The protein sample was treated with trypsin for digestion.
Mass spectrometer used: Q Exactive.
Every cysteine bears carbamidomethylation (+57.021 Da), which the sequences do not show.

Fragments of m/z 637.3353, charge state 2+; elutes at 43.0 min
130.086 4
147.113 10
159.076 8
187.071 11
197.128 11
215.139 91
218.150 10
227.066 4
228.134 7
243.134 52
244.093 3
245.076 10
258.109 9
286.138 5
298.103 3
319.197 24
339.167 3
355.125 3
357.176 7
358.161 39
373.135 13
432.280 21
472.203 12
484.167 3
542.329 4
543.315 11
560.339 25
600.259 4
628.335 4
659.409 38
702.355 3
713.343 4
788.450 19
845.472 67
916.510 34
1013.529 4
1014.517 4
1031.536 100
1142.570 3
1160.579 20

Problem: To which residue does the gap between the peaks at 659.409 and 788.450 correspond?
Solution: The residue matching the gap of 129.041 is glutamate (E), residue mass 129.043.

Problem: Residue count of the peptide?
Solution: Its length is 12 residues.

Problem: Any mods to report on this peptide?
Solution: The answer is no.

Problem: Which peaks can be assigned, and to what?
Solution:
1031.54: y10
215.14: a2
845.47: y8
243.13: b2
358.16: b3
659.41: y6
916.51: y9
560.34: y5
319.20: y3
432.28: y4
1160.58: y11
788.45: y7
373.14: EDAG internal
543.32: y5-NH3
187.07: DA internal
147.11: y1
218.15: y2
245.08: ED internal
258.11: AGE internal
159.08: DA-CO internal
357.18: EVQ internal
228.13: VQ internal
286.14: GEV internal
227.07: ED-H2O internal
1014.52: y10-NH3
1013.53: y10-H2O
542.33: y5-H2O
130.09: y1-NH3
628.34: precursor-H2O²⁺
339.17: EVQ-H2O internal
1142.57: y11-H2O
244.09: DAG internal

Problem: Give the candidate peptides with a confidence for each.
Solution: LEDAGEVQLTAK 0.99

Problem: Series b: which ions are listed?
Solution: b2 and b3.

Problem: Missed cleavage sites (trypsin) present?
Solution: No.